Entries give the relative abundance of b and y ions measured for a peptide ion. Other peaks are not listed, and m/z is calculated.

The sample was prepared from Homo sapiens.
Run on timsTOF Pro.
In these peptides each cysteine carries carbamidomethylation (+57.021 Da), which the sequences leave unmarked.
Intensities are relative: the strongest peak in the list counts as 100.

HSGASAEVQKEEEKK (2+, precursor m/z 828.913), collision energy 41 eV
995.490(100.0)[b10] 918.489(59.6)[y7] 867.396(16.9)[b9]
790.430(54.0)[y6] 739.337(13.5)[b8] 662.336(34.8)[y5]
533.293(60.7)[y4] 440.189(27.0)[b5] 353.157(66.3)[b4]

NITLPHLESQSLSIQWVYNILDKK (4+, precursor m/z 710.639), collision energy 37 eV
1306.715(51.0)[y10] 1306.708(58.3)[y22++] 1178.657(26.0)[y9]
1026.044(54.2)[y17++] 992.578(37.5)[y8] 893.509(10.4)[y7]
730.446(11.5)[y6] 710.875(10.4)[b13++] 667.359(21.9)[b12++]
653.861(39.6)[y10++] 616.403(53.1)[y5] 503.319(59.4)[y4]
496.792(85.4)[y8++] 390.235(35.4)[y3] 329.182(35.4)[b3]
228.134(100.0)[b2]

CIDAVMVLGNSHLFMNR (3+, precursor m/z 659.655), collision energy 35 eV
1418.703(8.3)[y12] 1287.663(17.5)[y11] 1188.594(34.2)[y10]
1075.510(28.3)[y9] 1018.489(22.5)[y8] 904.446(26.7)[y7]
852.421(19.2)[y15++] 817.414(21.7)[y6] 794.908(75.0)[y14++]
759.389(66.7)[y13++] 709.855(68.3)[y12++] 690.295(20.8)[b6]
680.355(47.5)[y5] 649.305(16.7)[b12++] 644.335(38.3)[y11++]
594.801(75.0)[y10++] 567.271(55.8)[y4] 559.254(9.2)[b5]
538.259(30.8)[y9++] 509.748(65.8)[y8++] 460.186(37.5)[b4]
452.727(65.0)[y7++] 420.202(16.7)[y3] 409.211(20.0)[y6++]
389.149(100.0)[b3] 289.162(40.0)[y2] 274.122(41.7)[b2]

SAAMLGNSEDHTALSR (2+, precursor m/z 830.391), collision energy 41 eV
1501.706(9.3)[y14] 1430.669(3.9)[y13] 1299.629(28.0)[y12]
1285.548(8.2)[b13] 1186.545(51.0)[y11] 1129.523(45.1)[y10]
1113.463(20.6)[b11] 1015.480(14.8)[y9] 976.404(20.2)[b10]
928.448(23.4)[y8] 861.377(9.7)[b9] 799.406(42.0)[y7]
732.334(21.0)[b8] 684.379(12.5)[y6] 645.302(9.3)[b7]
547.320(57.2)[y5] 531.260(14.8)[b6] 474.238(32.7)[b5]
446.272(30.7)[y4] 375.235(21.4)[y3] 361.154(100.0)[b4]
262.151(35.0)[y2] 230.114(51.0)[b3]

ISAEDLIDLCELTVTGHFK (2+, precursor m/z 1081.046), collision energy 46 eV
1191.583(14.1)[y10] 902.509(32.4)[y8] 789.425(62.0)[y7]
742.398(31.0)[b7] 629.314(56.3)[b6] 589.309(31.0)[y5]
488.262(78.9)[y4] 294.181(100.0)[y2]

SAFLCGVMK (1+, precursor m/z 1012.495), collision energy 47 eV
866.390(53.6)[b8] 854.426(51.8)[y7] 735.349(92.9)[b7]
707.358(100.0)[y6] 636.281(46.4)[b6] 594.274(75.0)[y5]
579.260(46.4)[b5] 434.243(39.3)[y4] 419.229(42.8)[b4]
377.222(23.2)[y3] 306.145(80.4)[b3]

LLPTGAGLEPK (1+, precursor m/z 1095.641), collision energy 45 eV
949.535(8.3)[b10] 869.473(62.5)[y9] 852.483(34.2)[b9]
482.297(37.5)[b5] 324.228(64.2)[b3] 244.166(100.0)[y2]

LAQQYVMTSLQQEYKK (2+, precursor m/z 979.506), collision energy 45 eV
1517.767(11.1)[y12] 1354.703(36.7)[y11] 1255.635(34.4)[y10]
1135.582(56.7)[b10] 1124.595(37.8)[y9] 1023.547(100.0)[y8]
936.515(28.9)[y7] 935.466(25.6)[b8] 834.418(22.2)[b7]
823.431(73.3)[y6] 703.377(30.0)[b6] 695.372(42.2)[y5]
604.309(56.7)[b5] 567.314(54.4)[y4] 441.246(78.9)[b4]
438.271(51.1)[y3] 313.187(57.8)[b3] 275.208(50.0)[y2]

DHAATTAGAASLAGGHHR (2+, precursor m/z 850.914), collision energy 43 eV
1526.709(15.2)[b17] 1448.735(6.6)[y16] 1377.698(19.9)[y15]
1306.661(29.8)[y14] 1252.592(17.2)[b15] 1205.613(35.8)[y13]
1104.566(21.2)[y12] 1033.529(40.4)[y11] 976.507(35.1)[y10]
905.470(32.4)[y9] 867.396(34.4)[b10] 834.433(19.9)[y8]
796.358(6.6)[b9] 747.401(37.1)[y7] 725.321(7.3)[b8]
668.300(31.8)[b7] 634.317(39.1)[y6] 597.263(22.5)[b6]
563.280(41.7)[y5] 506.258(39.1)[y4] 496.215(33.8)[b5]
395.167(64.3)[b4] 324.130(68.9)[b3] 312.178(29.2)[y2]
253.093(100.0)[b2]

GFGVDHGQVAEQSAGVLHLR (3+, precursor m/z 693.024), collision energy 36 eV
1180.643(7.5)[y11] 1109.606(15.0)[y10] 1097.501(40.1)[b11]
980.564(34.0)[y9] 968.458(34.0)[b10] 936.987(25.2)[y18++]
908.477(25.9)[y17++] 897.421(27.9)[b9] 852.505(54.4)[y8]
801.429(37.4)[y15++] 798.353(7.5)[b8] 770.363(15.6)[b16++]
765.473(73.5)[y7] 732.900(18.4)[y14++] 694.436(100.0)[y6]
670.294(16.3)[b7] 656.799(51.0)[b13++] 637.414(55.1)[y5]
613.283(21.8)[b12++] 613.273(61.9)[b6] 555.307(23.1)[y10++]
549.254(47.6)[b11++] 538.346(65.3)[y4] 490.785(48.3)[y9++]
484.733(32.6)[b10++] 476.214(25.9)[b5] 426.756(76.2)[y8++]
425.262(61.2)[y3] 383.240(23.8)[y7++] 361.187(7.5)[b4]
288.203(16.3)[y2] 269.677(25.2)[y4++] 213.135(55.1)[y3++]

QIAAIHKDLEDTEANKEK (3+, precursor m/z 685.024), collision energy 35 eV
1176.574(21.0)[y10] 953.979(44.2)[b17++] 906.460(37.1)[y16++]
889.458(24.1)[b16++] 870.942(28.6)[y15++] 835.423(100.0)[y14++]
768.389(38.8)[b14++] 668.349(11.2)[b12++] 560.311(24.1)[b10++]
518.293(18.3)[y4] 410.214(17.9)[y7++] 276.155(11.2)[y2]